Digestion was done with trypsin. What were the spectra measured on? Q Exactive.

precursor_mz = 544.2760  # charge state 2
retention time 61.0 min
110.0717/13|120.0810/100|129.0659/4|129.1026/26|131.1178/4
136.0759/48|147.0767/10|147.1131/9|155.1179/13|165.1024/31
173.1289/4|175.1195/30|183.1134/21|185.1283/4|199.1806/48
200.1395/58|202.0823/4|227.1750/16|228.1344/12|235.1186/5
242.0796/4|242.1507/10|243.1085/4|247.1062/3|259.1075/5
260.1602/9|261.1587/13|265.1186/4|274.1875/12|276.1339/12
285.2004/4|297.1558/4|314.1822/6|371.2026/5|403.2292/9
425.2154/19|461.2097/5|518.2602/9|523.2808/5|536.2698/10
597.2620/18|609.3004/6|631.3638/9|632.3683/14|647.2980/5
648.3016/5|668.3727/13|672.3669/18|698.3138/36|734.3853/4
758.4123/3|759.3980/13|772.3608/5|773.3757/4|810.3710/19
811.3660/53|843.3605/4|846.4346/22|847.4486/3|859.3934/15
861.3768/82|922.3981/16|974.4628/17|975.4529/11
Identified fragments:
y1	175.12
y3	425.22
y5	597.26
y6	698.31
y7	861.38
y8	974.46
b2	227.18
y7-H2O	843.36
a2	199.18
imm Y	136.08
Peptide: ILYTGDYSR [99%]
PTMs: none; Chemical formula: C49H74N12O16; Error: +2.6 ppm; Measured neutral mass: 1086.537 Da; Order taken from the database: G5-D6, Y7-S8